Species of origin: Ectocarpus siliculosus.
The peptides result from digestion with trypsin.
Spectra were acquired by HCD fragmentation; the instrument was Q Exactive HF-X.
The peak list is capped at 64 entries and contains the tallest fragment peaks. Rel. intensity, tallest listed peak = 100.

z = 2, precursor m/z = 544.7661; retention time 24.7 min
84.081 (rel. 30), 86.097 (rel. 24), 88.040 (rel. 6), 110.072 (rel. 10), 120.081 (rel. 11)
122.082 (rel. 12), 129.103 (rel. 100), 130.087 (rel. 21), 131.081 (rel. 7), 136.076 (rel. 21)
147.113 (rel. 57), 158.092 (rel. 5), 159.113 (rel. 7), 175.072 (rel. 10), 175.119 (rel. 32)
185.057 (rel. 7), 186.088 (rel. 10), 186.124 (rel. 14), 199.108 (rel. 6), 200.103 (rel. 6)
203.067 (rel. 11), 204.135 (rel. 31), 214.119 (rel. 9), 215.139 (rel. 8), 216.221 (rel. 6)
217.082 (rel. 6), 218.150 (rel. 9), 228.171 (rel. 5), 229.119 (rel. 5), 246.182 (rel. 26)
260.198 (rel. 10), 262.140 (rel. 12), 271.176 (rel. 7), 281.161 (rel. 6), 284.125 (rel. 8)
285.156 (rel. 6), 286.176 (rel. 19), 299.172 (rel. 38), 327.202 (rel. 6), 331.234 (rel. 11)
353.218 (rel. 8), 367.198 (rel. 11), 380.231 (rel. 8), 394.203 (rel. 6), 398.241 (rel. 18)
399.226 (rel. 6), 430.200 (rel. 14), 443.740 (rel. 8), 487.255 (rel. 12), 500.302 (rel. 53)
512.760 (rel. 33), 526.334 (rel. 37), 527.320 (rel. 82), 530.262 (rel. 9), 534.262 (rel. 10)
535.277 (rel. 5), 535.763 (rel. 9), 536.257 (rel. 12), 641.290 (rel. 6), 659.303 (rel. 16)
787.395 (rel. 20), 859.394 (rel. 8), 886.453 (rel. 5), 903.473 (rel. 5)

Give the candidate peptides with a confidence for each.
DSVKEYYGK (confident, 99%)

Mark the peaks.
immonium K-NH3: 84.081
a1: 88.040
y1-H2O: 129.103
y1-NH3: 130.087
immonium Y: 136.076
y1: 147.113
a2: 175.072
b2-H2O: 185.057
y2-H2O: 186.124
b2: 203.067
y2: 204.135
b3-H2O: 284.125
y3: 367.198
y6++: 394.203
y7++: 443.740
y8++: 487.255
y4: 530.262
precursor-H2O++: 535.763
precursor-NH3++: 536.257
y5-H2O: 641.290
y5: 659.303
y6: 787.395

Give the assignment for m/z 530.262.
The ion observed at m/z 530.262 is y4. It represents the last 4 residues (YYGK), charge 1+.

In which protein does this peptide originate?
Arsenite methyltransferase (Esi_0180_0016, D7FNT5), residues 80 to 88.

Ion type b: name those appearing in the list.
b2.

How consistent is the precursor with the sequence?
Theoretical m/z = 544.7666, thus error = -0.9 ppm.